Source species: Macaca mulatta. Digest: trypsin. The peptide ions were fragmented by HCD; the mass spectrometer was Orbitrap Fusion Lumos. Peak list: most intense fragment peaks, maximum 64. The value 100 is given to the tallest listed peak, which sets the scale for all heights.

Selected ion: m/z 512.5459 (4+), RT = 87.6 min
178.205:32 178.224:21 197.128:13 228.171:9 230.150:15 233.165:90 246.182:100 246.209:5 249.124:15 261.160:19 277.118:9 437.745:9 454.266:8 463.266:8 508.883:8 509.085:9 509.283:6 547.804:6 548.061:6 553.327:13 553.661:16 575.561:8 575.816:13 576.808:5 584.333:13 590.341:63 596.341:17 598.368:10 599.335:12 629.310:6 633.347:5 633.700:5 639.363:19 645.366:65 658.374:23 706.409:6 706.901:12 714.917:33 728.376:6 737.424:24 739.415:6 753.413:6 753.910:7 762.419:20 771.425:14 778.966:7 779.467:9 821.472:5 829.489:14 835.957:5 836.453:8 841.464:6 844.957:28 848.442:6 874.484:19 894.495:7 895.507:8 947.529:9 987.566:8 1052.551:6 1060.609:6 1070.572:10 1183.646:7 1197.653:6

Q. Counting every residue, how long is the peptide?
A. Length: 17 residues.

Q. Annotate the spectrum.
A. 246.182 = y2; 737.424 = y6; 874.484 = y7; 437.745 = y7(2+); 987.566 = y8; 658.374 = y11(2+); 714.917 = y12(2+); 778.966 = y13(2+); 829.489 = y14(2+); 553.327 = y14(3+); 596.341 = y15(3+); 645.366 = y16(3+); 261.160 = b2; 1060.609 = b9; 228.171 = y2-H2O; 1197.653 = y10-NH3; 599.335 = y10-NH3(2+); 706.409 = y12-NH3(2+); 771.425 = b13-NH3(2+); 233.165 = a2; 230.150 = internal-TK; 249.124 = internal-FT; 277.118 = internal-FE; 553.661 = y14(3+) 13C; 779.467 = y13(2+) 13C

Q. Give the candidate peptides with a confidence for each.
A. LFETKITQVLHFTKDVK, 99%